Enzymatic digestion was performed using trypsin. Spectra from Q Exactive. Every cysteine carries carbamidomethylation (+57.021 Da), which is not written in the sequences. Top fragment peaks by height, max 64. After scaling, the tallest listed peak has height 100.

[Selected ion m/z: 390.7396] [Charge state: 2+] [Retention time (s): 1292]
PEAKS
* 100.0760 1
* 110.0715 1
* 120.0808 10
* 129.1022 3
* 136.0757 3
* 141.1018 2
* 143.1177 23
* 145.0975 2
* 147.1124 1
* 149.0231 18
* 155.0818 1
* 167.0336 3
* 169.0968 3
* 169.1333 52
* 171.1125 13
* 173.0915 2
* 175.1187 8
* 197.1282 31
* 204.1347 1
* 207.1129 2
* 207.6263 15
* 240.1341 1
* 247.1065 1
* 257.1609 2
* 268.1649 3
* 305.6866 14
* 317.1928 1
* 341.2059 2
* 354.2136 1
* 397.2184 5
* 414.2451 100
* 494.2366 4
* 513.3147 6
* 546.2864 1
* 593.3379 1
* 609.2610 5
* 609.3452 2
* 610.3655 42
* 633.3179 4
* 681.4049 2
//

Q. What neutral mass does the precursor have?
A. 779.465 Da = 2 × (m/z − 1.00728).

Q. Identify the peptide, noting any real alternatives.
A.
- VAPVPAAR | 99%

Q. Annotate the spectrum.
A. 141.1018 internal AP-CO, 143.1177 a2, 169.0968 internal AP, 169.1333 internal PV-CO, 171.1125 b2, 175.1187 y1, 197.1282 internal PV, 207.6263 y4++, 240.1341 internal PAA, 257.1609 y5++, 268.1649 b3, 305.6866 y6++, 317.1928 y3, 341.2059 y7++, 397.2184 y4-NH3, 414.2451 y4, 513.3147 y5, 593.3379 y6-NH3, 610.3655 y6, 681.4049 y7